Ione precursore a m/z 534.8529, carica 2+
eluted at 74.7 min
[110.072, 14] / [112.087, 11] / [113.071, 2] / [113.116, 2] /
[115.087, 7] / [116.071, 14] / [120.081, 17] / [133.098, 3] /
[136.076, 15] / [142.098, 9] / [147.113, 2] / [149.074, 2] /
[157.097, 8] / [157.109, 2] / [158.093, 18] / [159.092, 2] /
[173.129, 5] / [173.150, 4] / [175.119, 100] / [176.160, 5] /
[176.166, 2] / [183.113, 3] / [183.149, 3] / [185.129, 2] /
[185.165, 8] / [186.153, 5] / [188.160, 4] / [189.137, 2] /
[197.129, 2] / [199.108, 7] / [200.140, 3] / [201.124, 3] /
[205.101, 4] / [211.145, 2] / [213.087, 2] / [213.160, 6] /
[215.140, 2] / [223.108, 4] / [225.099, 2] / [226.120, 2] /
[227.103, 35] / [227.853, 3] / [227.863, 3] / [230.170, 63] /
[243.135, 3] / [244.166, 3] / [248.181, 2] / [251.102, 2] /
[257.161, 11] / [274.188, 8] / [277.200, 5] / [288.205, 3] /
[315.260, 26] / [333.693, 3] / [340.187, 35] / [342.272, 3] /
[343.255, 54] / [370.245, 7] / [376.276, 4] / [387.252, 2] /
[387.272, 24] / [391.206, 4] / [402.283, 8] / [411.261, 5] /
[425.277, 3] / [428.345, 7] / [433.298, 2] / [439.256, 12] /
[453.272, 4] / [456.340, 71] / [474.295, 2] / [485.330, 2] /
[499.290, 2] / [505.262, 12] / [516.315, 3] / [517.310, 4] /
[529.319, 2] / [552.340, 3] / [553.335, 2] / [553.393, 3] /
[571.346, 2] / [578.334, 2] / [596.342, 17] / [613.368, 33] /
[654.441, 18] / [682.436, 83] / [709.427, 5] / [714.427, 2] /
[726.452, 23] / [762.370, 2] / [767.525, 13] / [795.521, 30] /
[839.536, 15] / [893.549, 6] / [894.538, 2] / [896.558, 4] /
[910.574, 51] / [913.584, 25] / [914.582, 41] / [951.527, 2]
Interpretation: (tmt)-LLPELVR (prob. 70%) or (tmt)-ILPEIVR (prob. 30%)
Matched peaks (first sequence):
175.119	y1
682.436	b4
456.340	b2
230.170	intact tag
343.255	b1
340.187	internal-LPE
227.103	internal-PE
613.368	y5
795.521	b5
315.260	a1
387.272	y3
726.452	y6
158.093	y1-NH3
654.441	a4
596.342	y5-NH3
767.525	a5
439.256	internal-PELV
112.087	immonium R-NH3
257.161	y2-NH3
185.165	internal-LV-CO
274.188	y2
199.108	internal-PE-CO
428.345	a2
370.245	y3-NH3
213.160	internal-LV
709.427	y6-NH3
453.272	internal-LPEL
516.315	y4
553.393	b3
243.135	internal-EL
183.149	internal-LP-CO
215.140	internal-EL-CO
211.145	internal-LP
157.109	y1-H2O
499.290	y4-NH3

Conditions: Derived from Drosophila melanogaster. The proteins were cleaved with trypsin. Fragmentation: HCD.